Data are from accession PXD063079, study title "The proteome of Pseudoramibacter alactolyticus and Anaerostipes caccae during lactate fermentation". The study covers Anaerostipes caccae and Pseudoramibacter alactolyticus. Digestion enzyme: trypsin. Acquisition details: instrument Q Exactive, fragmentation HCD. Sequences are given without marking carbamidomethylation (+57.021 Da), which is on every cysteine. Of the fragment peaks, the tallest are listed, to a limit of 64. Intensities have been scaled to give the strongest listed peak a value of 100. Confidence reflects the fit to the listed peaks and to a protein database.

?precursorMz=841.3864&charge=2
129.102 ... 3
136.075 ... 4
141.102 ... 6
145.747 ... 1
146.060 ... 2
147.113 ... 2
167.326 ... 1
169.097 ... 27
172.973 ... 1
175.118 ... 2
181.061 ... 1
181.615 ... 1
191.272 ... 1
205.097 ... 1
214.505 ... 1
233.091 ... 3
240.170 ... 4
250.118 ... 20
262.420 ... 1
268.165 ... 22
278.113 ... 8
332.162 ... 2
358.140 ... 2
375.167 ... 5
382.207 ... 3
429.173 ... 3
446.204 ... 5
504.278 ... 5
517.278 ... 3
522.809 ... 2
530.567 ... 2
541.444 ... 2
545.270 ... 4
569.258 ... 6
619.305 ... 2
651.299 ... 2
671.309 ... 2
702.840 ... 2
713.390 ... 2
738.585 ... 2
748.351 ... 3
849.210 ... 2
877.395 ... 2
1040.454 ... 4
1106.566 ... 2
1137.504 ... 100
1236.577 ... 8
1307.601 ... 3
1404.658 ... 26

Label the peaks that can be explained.
175.118 [y1+], 504.278 [y4+], 619.305 [y5+], 748.351 [y6+], 877.395 [y7+], 1040.454 [y8+], 1137.504 [y9+], 569.258 [y9++], 1236.577 [y10+], 1307.601 [y11+], 1404.658 [y12+], 702.840 [y12++], 278.113 [b2+], 375.167 [b3+], 446.204 [b4+], 545.270 [b5+], 358.140 [b3-NH3+], 429.173 [b4-NH3+], 250.118 [a2+], 517.278 [a5+], 141.102 [int. PA-CO], 169.097 [int. PA], 268.165 [int. PAV], 332.162 [int. YPA], 136.075 [immonium Y]

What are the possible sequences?
NYPAVPYEEDEVTR (99%)